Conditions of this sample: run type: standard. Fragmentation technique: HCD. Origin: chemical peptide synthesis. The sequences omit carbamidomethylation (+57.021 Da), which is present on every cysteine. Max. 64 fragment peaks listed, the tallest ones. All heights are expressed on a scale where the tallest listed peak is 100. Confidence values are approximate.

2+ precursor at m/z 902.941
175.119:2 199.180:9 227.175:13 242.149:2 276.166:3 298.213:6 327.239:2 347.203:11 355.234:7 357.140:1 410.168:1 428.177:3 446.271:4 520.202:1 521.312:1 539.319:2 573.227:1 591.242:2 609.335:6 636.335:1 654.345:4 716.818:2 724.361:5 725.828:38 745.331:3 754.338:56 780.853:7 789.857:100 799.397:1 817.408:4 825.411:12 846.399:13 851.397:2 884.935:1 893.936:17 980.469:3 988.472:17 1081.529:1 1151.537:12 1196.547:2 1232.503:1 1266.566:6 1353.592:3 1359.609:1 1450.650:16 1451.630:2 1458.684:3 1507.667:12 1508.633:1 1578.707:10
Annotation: y1 = 175.119, y2 = 276.166, y3 = 347.203, y4 = 446.271, y5 = 609.335, y6 = 724.361, y7 = 825.411, y8 = 988.472, y9 = 1151.537, y10 = 1266.566, y11 = 1353.592, y12 = 1450.650, y12++ = 725.828, y13 = 1507.667, y13++ = 754.338, y14 = 1578.707, y14++ = 789.857, y15++ = 846.399, b2 = 227.175, b3 = 298.213, b4 = 355.234, b6 = 539.319, b7 = 654.345, b8 = 817.408, b9 = 980.469, b10 = 1081.529, b11 = 1196.547, b12 = 1359.609, b13 = 1458.684, y12-H2O++ = 716.818, y13-H2O++ = 745.331, y14-H2O++ = 780.853, b6-H2O = 521.312, b7-H2O = 636.335, b8-H2O = 799.397, a2 = 199.180, a4 = 327.239, precursor-H2O++ = 893.936, int. LAG = 242.149, int. GPSD = 357.140
Best match: LLAGPSDYYTDYVATR
Confidence: almost certain
Modifications: none | Calculated monoisotopic mass: 1803.8679 Da | Matched intensity: 96% | Backbone bonds with an ion: 15 of 15 | Precursor neutral mass: 1803.867 Da